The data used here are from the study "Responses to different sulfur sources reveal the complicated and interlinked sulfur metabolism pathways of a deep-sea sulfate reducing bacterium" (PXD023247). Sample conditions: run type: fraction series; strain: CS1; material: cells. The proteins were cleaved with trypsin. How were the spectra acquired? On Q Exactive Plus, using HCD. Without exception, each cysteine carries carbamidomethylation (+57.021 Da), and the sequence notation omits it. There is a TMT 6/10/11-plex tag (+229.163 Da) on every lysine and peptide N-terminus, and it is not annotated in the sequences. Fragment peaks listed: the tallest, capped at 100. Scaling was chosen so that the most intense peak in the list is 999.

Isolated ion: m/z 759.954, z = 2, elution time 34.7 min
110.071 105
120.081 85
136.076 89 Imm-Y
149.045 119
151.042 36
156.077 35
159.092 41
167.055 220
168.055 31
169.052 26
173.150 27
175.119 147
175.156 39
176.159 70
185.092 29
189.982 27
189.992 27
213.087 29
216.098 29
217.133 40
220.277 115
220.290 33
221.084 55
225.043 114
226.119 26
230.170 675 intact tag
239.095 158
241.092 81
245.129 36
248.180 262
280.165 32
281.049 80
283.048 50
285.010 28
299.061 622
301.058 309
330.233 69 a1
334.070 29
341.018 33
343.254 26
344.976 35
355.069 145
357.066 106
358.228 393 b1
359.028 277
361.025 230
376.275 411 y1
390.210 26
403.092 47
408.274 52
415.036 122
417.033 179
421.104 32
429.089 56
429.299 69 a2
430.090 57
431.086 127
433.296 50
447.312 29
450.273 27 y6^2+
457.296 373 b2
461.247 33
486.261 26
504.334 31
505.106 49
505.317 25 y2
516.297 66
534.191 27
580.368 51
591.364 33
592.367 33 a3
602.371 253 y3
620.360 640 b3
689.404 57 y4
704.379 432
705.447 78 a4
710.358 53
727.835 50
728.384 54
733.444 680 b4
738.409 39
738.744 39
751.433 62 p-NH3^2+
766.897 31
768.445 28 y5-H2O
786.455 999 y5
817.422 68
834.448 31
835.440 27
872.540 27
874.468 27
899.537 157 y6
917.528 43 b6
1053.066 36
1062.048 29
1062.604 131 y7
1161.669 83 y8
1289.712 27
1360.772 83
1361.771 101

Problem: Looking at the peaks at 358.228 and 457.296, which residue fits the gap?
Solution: It works out to 99.068, which fits valine (V) (residue mass 99.068).

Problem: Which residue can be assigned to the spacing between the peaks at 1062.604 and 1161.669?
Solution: Difference 99.065, in line with valine (V) (residue mass 99.068).

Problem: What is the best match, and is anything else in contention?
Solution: {"QVYIPSPEK": "99%"}

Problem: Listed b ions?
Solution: b1, b2, b3, b4 and b6.

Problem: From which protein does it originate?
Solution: ABC transporter ATP-binding protein (DQK91_19540, A0A6P1ZCY3), residues 144 to 152.